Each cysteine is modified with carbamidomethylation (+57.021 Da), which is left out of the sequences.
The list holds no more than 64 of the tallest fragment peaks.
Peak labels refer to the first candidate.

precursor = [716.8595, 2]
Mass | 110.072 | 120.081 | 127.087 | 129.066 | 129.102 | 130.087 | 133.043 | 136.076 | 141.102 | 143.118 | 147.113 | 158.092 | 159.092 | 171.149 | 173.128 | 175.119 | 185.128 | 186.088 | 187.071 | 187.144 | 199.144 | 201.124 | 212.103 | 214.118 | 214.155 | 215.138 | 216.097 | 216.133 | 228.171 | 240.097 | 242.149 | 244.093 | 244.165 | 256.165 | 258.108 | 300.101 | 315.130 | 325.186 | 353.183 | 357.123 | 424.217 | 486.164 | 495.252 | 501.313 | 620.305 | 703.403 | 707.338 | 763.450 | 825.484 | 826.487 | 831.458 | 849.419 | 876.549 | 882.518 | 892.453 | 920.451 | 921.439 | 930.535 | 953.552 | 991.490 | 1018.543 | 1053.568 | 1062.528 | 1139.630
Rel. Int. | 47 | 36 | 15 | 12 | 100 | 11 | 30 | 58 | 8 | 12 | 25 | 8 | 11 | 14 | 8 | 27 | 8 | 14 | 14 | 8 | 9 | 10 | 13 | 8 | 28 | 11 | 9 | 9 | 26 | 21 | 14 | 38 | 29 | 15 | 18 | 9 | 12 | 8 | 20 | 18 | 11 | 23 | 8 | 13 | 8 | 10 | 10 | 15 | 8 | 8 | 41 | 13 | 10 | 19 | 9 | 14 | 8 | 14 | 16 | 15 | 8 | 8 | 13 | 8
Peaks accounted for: imm(F) at 120.08 | y1-H2O at 129.10 | y1-NH3 at 130.09 | imm(Y) at 136.08 | y1 at 147.11 | AAA internal at 214.12 | b2-H2O at 240.10 | LAA internal at 256.17 | b2 at 258.11 | b3-H2O at 353.18 | b4-H2O at 424.22 | b5-H2O at 495.25 | y4 at 620.31 | y5 at 707.34 | y7 at 849.42 | y8 at 920.45 | y9 at 991.49 | y10 at 1062.53
Best match: EQLAAAAASFYYK
Chance of being right: 99%
Modifications: none; Chemical formula: C67H97N15O20; Error: +0.7 ppm; Protein: Fatty acid synthase (GEV33_008741, A0A8J6HG64); Protein positions: 2509-2521; Measured neutral mass: 1431.704 Da; Residues the ladder does not order: E1-Q2, F10-Y12

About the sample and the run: Sampled organism(s): Tenebrio molitor. Recorded for this sample: material: ovary; time: 1 days post-eclosion. The digestion used trypsin. Spectra were recorded on Q Exactive HF using HCD fragmentation.